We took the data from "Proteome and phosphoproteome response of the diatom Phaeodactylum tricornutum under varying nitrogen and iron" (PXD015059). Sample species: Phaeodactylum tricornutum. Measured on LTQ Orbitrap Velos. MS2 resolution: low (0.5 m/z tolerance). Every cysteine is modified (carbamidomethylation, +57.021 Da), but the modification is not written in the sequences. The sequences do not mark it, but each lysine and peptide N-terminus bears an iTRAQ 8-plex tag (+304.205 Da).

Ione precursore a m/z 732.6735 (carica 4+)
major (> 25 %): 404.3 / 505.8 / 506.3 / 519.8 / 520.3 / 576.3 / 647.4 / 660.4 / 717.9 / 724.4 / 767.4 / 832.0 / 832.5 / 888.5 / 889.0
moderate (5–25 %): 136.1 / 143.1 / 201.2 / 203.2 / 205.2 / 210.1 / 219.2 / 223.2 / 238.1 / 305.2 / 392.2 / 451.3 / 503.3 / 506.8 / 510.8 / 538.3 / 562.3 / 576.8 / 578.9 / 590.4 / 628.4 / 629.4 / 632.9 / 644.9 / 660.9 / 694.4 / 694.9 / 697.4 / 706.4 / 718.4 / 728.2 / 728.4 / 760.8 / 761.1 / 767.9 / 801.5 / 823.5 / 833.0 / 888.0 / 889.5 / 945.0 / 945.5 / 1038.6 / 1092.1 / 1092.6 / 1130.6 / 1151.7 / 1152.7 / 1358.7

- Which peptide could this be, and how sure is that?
  LLHVLGTLNVLWLLT(+79.97)LPRRCR
Chance of being right: 0.90
Alternative assignments: none close

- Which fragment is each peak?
  y4 = 647.4; y9^2 = 632.9; y12^2 = 832.0; y18^2 = 1130.6; b4 = 767.4; y4-18 = 629.4; b17-98^2 = 1092.1; a2 = 503.3; b7^2 or y7^2 = 519.8; b8^2 or y8^2 = 576.3; y13^2 or b13^2 = 889.0; y14^2 or b14^2 = 945.5; y8 or b8 = 1151.7; p-18^4 = 728.2

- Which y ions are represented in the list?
  y4, y9, y12 and y18.